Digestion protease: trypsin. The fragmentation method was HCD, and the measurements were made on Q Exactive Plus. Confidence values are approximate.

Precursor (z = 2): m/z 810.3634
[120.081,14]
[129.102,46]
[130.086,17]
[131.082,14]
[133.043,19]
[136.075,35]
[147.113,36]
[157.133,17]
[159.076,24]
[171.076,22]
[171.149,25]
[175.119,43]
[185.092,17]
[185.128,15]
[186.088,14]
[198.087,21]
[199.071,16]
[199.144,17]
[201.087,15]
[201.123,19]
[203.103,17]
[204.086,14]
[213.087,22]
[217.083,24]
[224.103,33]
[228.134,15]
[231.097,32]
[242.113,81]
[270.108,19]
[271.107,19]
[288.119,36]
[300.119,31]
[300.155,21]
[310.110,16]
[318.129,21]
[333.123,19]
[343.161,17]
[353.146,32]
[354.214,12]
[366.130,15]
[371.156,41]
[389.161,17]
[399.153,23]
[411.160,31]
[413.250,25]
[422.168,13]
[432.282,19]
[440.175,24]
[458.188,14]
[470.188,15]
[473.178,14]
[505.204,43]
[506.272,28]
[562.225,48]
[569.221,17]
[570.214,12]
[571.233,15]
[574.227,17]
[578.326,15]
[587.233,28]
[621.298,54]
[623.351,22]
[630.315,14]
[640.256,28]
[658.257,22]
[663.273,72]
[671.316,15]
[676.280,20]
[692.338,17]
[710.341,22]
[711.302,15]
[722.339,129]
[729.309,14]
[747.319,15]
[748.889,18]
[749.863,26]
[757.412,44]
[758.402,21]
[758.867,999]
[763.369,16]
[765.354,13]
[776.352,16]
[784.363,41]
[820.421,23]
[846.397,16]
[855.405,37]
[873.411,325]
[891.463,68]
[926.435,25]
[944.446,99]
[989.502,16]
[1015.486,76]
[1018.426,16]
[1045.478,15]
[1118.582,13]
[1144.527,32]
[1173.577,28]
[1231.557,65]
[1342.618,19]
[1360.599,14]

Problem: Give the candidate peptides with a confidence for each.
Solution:
1) ASTESEAAPLTGHDYA (firm)

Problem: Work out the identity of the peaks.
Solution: 505.204 y4+; 562.225 y5+; 663.273 y6+; 776.352 y7+; 873.411 y8+; 944.446 y9+; 1015.486 y10+; 1144.527 y11+; 1231.557 y12+; 1360.599 y13+; 159.076 b2+; 676.280 b7+; 747.319 b8+; 855.405 y8-H2O+; 926.435 y9-H2O+; 242.113 b3-H2O+; 371.156 b4-H2O+; 458.188 b5-H2O+; 587.233 b6-H2O+; 729.309 b8-H2O+; 131.082 a2+; 270.108 internal SEA-H2O; 288.119 internal SEA; 300.119 internal STE-H2O; 318.129 internal STE; 411.160 internal TGHD; 473.178 internal GHDY; 506.272 internal PLTGH; 621.298 internal PLTGHD; 136.075 imm(Y)